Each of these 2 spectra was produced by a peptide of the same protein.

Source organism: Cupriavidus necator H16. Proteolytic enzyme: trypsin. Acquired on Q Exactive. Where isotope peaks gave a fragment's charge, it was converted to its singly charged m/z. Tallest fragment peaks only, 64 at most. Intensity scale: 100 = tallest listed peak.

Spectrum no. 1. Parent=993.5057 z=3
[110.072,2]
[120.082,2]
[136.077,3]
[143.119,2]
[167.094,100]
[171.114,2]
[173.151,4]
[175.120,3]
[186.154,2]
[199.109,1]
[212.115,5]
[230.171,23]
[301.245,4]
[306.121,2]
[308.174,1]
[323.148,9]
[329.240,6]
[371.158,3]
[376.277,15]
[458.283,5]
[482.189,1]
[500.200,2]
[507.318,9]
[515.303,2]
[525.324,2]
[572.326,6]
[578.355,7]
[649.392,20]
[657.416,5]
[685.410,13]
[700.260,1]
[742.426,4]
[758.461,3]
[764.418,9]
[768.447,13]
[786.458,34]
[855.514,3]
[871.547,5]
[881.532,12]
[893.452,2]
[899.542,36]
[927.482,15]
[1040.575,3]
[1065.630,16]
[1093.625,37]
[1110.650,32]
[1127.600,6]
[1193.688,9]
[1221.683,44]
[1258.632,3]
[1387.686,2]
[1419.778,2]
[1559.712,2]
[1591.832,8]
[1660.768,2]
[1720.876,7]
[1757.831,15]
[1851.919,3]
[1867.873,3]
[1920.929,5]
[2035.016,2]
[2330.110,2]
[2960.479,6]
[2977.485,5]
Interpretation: [TMT6plex]-VEGGITLH[Carbamidomethyl]QPTGDEMSIYDAAMK[TMT6plex], high, 90%
Peak annotations: {"376.28": "y1", "507.32": "y2", "578.36": "y3", "649.39": "y4", "764.42": "y5", "927.48": "y6", "1040.58": "y7", "1127.60": "y8", "1258.63": "y9", "1387.69": "y10", "1660.77": "y13", "1757.83": "y14", "329.24": "b1", "458.28": "b2", "515.30": "b3", "572.33": "b4", "685.41": "b5", "786.46": "b6", "899.54": "b7", "1093.63": "b8", "1221.68": "b9", "1419.78": "b11", "1591.83": "b13", "1720.88": "b14", "1851.92": "b15", "2330.11": "b19", "1867.87": "y15-H2O", "768.45": "b6-H2O", "881.53": "b7-H2O", "1920.93": "b16-H2O", "2035.02": "b17-NH3", "301.25": "a1", "657.42": "a5", "758.46": "a6", "871.55": "a7", "1065.63": "a8", "1193.69": "a9", "143.12": "GI-CO internal", "171.11": "GI internal", "199.11": "PT internal", "308.17": "LH[Carbamidomethyl] internal", "323.15": "H[Carbamidomethyl]Q internal", "371.16": "PTGD internal", "500.20": "PTGDE internal", "110.07": "imm(H)", "136.08": "imm(Y)", "230.17": "cleaved tag"}

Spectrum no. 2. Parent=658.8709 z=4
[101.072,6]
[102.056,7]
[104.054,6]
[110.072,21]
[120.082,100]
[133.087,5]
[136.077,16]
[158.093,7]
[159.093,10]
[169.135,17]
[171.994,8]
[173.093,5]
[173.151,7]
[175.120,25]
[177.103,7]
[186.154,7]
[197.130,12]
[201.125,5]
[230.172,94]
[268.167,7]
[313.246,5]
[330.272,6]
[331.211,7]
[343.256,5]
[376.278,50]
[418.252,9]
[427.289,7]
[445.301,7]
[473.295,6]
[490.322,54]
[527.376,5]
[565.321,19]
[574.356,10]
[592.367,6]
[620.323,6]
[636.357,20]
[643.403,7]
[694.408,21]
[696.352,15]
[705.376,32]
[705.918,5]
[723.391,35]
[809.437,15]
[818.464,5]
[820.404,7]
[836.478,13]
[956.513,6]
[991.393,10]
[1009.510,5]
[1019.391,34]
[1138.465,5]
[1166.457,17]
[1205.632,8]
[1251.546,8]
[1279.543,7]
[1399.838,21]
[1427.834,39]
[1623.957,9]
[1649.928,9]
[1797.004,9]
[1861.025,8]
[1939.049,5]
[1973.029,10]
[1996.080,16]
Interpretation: [TMT6plex]-STFASLFSK[TMT6plex]PVAEN[Deamidated]GFNK[TMT6plex], very high, 99%
Peak annotations: {"376.28": "y1", "490.32": "y2", "694.41": "y4", "809.44": "y5", "1009.51": "y7", "1205.63": "y9", "1649.93": "y11", "1797.00": "y12", "418.25": "b2", "565.32": "b3", "636.36": "b4", "723.39": "b5", "836.48": "b6", "1427.83": "b9", "1623.96": "b11", "1939.05": "b14", "1996.08": "b15", "473.30": "y2-NH3", "705.38": "b5-H2O", "818.46": "b6-H2O", "705.92": "b9-NH3++", "1399.84": "a9", "169.14": "PV-CO internal", "197.13": "PV internal", "201.13": "SL internal", "268.17": "PVA internal", "427.29": "SK[TMT6plex]-H2O internal", "445.30": "SK[TMT6plex] internal", "574.36": "FSK[TMT6plex]-H2O internal", "592.37": "FSK[TMT6plex] internal", "102.06": "imm(E)", "120.08": "imm(F)", "230.17": "cleaved tag"}

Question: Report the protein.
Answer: Aconitate hydratase (acnA, Q0K8F1).

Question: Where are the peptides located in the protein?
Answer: STFASLFSKPVAENGFNK (389-406), VEGGITLHQPTGDEMSIYDAAMK (742-764).

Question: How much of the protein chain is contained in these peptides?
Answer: Coverage = 41/901 residues = 5%.